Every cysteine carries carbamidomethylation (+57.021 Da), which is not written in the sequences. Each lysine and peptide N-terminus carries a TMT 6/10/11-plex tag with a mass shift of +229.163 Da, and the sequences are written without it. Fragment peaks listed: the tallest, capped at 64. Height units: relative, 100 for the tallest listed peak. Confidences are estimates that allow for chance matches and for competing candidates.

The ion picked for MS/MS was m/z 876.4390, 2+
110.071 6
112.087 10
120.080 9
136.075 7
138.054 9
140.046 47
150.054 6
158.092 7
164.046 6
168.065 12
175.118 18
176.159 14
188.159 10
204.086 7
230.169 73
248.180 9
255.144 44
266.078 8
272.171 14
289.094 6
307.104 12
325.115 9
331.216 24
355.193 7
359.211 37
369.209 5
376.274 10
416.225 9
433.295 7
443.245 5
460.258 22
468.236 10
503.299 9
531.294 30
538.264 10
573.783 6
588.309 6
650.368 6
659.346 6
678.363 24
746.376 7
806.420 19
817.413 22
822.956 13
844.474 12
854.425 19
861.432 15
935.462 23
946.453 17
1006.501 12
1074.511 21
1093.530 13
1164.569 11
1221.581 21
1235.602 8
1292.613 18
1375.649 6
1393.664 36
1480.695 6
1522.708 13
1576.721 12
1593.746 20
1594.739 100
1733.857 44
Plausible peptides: {"ETAFQEASAATGSPR": "99%"}
Mods: only the fixed ones
Chemical formula: C71[13C]4H119N20[15N]O27
Calculated mass: 1750.8689 Da
Precursor mass error: -3.1 ppm
Matched intensity: 55%
Bond coverage: 14 of 14
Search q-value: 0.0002
Source protein: Septin-type G domain-containing protein (NEMVEDRAFT_v1g240575, A7RTI7)
Position in protein: 297-311
Taxon: Nematostella vectensis
Observed mass: 1750.863 Da
Order not fixed by the main ion series: none
Matched peaks:
- tag ion, 230.169
- y2-NH3+, 255.144
- b1+, 359.211
- b12+, 1393.664
- b3+, 531.294
- a1+, 331.216
- b4+, 678.363
- b6+, 935.462
- y9+, 817.413
- b2+, 460.258
- y11+, 1074.511
- y12+, 1221.581
- b5+, 806.420
- y1+, 175.118
- y13+, 1292.613
- y10+, 946.453
- y2+, 272.171
- b8+, 1093.530
- b7+, 1006.501
- b9+, 1164.569
- imm(R-NH3), 112.087
- a3+, 503.299
- imm(F), 120.080
- y4+, 416.225
- b10+, 1235.602
- y1-NH3+, 158.092
- y8+, 746.376
- b13+, 1480.695
- a4+, 650.368
- y7+, 659.346
- y6+, 588.309

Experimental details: Derived from Nematostella vectensis. Sample details: material: decellularized mesoglea (extracellular matrix). The sample was digested using trypsin. The measurements were made on Q Exactive.